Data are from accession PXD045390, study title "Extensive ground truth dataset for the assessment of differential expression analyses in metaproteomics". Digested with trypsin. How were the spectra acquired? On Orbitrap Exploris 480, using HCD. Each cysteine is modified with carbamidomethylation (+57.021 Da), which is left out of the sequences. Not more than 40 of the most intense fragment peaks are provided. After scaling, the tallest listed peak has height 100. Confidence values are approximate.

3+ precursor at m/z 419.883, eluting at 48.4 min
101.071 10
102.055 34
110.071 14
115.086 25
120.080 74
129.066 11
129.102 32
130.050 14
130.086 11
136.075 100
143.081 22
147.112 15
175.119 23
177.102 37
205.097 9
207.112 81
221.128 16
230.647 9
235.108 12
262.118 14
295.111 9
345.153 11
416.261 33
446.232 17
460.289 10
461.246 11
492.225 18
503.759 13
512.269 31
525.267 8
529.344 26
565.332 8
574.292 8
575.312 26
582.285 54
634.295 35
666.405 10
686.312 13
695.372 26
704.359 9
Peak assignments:
  175.119 y1 +R
  416.261 y4 +GIA
  529.344 y5 +L
  666.405 y6 +H
  512.269 y10(2+)
  235.108 b2 +AY
  503.759 y10-NH3(2+)
  345.153 b4-H2O
  207.112 a2
  110.071 imm H
  136.075 imm Y
First choice: AYGADNHLGIAR, fairly high
Modified residues: none | Bonds covered: 5 of 11 | Precursor neutral mass: 1256.627 Da